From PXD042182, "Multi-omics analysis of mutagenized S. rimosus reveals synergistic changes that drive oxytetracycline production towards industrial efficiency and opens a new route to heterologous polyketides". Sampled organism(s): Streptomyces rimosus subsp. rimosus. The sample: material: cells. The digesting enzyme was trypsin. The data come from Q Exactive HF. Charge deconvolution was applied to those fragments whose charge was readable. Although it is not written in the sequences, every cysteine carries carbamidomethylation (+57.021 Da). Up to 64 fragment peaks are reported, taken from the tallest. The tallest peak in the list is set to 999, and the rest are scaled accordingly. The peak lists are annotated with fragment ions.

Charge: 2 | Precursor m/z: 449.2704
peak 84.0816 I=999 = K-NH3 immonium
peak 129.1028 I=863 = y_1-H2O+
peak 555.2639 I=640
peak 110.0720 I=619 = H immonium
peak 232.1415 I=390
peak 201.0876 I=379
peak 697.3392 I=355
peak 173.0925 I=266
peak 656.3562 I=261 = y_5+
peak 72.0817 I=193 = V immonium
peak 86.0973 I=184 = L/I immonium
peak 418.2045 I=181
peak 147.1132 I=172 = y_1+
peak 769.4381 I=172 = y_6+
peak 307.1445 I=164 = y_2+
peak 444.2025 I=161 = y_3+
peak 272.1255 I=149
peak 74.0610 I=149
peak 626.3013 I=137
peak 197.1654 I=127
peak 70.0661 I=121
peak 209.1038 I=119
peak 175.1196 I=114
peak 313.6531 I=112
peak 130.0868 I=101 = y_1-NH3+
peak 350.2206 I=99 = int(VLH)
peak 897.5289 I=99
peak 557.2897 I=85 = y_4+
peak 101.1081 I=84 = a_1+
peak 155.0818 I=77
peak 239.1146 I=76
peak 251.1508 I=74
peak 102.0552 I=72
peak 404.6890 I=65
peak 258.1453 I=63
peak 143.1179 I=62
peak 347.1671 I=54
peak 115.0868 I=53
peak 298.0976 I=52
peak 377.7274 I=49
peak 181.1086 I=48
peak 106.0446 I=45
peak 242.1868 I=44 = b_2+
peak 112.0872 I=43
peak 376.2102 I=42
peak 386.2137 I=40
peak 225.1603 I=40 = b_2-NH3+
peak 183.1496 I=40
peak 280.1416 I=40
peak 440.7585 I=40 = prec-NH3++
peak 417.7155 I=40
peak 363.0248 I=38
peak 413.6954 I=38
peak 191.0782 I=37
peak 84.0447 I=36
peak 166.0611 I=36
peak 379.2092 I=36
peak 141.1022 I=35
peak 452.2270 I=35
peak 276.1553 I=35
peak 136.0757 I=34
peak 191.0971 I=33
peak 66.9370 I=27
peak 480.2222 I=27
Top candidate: KIVLHCK
Estimated confidence: confident, 99%
Modifications: only the fixed ones | Share of listed intensity explained: 47% | Backbone bonds with an ion: 6 of 6 | Source protein: Adenylyltransferase/sulfurtransferase MoeZ (moeZ, A0ABY3Z0B4) | Taxon: Streptomyces rimosus | Residues whose order the peaks leave open: none